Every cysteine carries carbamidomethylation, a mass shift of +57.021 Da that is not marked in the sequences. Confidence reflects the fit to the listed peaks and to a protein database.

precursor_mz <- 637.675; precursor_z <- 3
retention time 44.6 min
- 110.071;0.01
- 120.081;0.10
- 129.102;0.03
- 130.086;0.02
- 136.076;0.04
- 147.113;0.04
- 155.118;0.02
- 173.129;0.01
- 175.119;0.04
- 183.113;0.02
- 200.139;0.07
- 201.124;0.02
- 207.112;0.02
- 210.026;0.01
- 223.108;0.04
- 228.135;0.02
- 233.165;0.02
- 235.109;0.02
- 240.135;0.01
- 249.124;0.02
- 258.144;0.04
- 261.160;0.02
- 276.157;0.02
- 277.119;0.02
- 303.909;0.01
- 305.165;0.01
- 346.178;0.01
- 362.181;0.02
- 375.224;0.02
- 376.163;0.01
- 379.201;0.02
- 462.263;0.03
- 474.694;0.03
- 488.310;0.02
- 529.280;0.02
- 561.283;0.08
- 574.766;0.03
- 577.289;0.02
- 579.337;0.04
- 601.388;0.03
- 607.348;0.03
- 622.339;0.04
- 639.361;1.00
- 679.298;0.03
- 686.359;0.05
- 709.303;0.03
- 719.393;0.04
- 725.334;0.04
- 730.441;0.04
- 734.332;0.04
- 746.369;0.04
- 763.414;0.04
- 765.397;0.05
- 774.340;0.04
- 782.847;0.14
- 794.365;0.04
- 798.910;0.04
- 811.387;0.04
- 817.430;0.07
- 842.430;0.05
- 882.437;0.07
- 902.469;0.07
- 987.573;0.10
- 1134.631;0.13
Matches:
  NLSYEGLFEKELLVEK | 99%
Mods: none
Monoisotopic mass: 1910.0037 Da
Share of listed intensity explained: 23%
Bond coverage: 9 of 15
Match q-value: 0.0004
Identified fragments:
imm(F): 120.081
y1-H2O+: 129.102
y1-NH3+: 130.086
imm(Y): 136.076
y1+: 147.113
a2+: 200.139
b2+: 228.135
y2-H2O+: 258.144
y2+: 276.157
y3+: 375.224
y4+: 488.310
y5+: 601.388
y6+: 730.441
y14++: 842.430
y8+: 987.573
y9+: 1134.631

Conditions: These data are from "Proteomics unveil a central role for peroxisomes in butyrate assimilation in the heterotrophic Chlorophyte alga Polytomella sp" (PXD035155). The sample is from Polytomella sp. SAG 198.80. Proteolysis: trypsin. Instrument | Q Exactive HF.